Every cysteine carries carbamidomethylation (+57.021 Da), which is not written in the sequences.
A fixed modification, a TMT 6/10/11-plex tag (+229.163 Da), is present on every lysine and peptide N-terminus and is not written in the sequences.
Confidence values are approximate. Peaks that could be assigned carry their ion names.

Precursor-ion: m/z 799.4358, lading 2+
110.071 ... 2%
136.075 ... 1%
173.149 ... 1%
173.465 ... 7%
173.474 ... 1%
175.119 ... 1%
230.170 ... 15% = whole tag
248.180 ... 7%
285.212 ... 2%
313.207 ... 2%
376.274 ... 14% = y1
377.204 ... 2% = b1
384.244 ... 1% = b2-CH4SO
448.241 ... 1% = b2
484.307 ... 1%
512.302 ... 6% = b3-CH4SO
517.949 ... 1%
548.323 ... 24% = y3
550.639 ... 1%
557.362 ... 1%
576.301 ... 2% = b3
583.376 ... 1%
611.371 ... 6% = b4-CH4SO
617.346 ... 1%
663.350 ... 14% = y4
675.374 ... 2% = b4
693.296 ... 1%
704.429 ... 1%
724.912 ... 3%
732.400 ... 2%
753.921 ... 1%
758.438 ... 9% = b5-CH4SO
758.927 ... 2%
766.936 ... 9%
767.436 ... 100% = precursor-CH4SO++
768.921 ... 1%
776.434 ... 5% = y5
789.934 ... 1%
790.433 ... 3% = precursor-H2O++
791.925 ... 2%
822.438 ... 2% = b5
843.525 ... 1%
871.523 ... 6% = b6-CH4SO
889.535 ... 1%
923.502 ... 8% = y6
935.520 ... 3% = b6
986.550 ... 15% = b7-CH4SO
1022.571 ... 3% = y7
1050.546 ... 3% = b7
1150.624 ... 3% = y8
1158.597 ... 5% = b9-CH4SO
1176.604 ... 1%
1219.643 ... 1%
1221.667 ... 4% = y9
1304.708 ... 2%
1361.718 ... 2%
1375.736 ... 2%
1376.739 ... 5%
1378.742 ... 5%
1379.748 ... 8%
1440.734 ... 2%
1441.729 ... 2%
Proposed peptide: M(ox)AQVFLN(deam)GDK
ID confidence: confident, 99%
Calculated mass: 1596.8587 Da
Mass error: -1.0 ppm
Share of listed intensity explained: 75%
Organism: Chaetomium thermophilum
Neutral mass: 1596.857 Da
Stretches of unproven order: G8-D9

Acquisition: Sample origin: Thermochaetoides thermophila. Experimental condition: strain: CGMCC 3.17990; material: mycelium; medium: CCM medium; time: 3 days growth; temperature: 30, 50 and 55 °C mixed in one TMT set; fraction: 15. Digestion was done with trypsin. For these measurements the instrument was Q Exactive Plus and fragmentation was done by HCD.